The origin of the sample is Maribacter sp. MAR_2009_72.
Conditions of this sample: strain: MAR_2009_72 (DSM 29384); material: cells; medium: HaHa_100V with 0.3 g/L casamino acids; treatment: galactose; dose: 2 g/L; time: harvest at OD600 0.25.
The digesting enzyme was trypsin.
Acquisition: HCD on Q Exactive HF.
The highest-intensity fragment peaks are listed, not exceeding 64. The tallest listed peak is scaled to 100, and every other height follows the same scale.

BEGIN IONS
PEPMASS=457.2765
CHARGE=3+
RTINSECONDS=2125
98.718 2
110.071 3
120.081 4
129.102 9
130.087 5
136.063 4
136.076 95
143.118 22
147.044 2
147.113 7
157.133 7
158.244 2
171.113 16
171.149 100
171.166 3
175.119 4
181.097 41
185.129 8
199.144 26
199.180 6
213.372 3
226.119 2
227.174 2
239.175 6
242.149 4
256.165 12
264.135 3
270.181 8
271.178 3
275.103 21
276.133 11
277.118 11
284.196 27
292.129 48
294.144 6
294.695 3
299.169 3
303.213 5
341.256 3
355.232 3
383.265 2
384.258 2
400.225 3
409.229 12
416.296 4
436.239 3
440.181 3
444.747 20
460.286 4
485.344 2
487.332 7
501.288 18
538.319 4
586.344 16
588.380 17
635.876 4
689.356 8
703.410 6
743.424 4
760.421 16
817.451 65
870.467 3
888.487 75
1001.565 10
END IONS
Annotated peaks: {"y1-H2O": 129.10, "y1-NH3": 130.09, "GL-CO internal": 143.12, "y1": 147.11, "IA-CO internal": 157.13, "GL internal": 171.11, "a2": 171.15, "IA internal": 185.13, "b2": 199.14, "LI-CO internal": 199.18, "LI internal": 227.17, "IAG internal": 242.15, "b3": 256.17, "VGL internal": 270.18, "GLI internal": 284.20, "y5++": 294.70, "IAGG internal": 299.17, "y2": 303.21, "GLIA internal": 355.23, "VGLI internal": 383.27, "y8-H2O++": 400.23, "y8++": 409.23, "y3": 416.30, "y9-NH3++": 436.24, "y9++": 444.75, "y4": 487.33, "y10++": 501.29, "y12++": 586.34, "y5": 588.38, "y13++": 635.88, "y6": 703.41, "y7": 760.42, "y8": 817.45, "y9-H2O": 870.47, "y9": 888.49, "y10": 1001.57}
First choice: VVGLIAGGDTAIRK, probability 0.99
PTMs: none
Mass error: -0.9 ppm
Explained intensity: 65%
Measured neutral mass: 1368.808 Da